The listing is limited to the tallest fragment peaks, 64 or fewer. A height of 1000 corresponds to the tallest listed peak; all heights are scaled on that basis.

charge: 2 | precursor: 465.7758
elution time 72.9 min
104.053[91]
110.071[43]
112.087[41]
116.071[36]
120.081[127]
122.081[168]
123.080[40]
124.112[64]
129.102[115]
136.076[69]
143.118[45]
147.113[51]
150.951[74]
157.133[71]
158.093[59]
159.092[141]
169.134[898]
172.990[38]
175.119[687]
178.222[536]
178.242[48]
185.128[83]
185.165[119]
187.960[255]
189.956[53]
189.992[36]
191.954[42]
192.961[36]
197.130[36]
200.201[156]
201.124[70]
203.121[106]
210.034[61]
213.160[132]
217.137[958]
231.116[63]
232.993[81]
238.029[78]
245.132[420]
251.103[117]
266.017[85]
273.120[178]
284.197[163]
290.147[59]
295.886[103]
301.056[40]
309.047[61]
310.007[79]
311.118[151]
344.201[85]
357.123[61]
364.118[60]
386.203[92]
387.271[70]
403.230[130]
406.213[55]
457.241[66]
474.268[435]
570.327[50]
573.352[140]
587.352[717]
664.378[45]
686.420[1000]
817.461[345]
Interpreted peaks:
mz,ion
686.420,y6
217.137,a2
587.352,y5
175.119,y1
474.268,y4
245.132,b2
817.461,y7
273.120,y2-NH3
284.197,internal-VLA
213.160,internal-VL
403.230,y3
185.165,internal-VL-CO
203.121,internal-MV-CO
386.203,y3-NH3
104.053,imm M
344.201,b3
185.128,internal-LA
157.133,internal-LA-CO
457.241,y4-NH3
231.116,internal-MV
290.147,y2
158.093,y1-NH3
570.327,y5-NH3
112.087,imm R-NH3
Leading candidate: IMVLAIDR [secure]
Modifications: none; Monoisotopic mass: 929.5368 Da; Intensity explained: 58%; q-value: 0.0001; Residues whose order the peaks leave open: none

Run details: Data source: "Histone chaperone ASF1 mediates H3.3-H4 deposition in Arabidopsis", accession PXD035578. The analysed material came from Arabidopsis thaliana. The sample: strain: Col-0; method: IP-MS, 140 min gradient, Orbitrap. enzyme=trypsin. These are HCD spectra.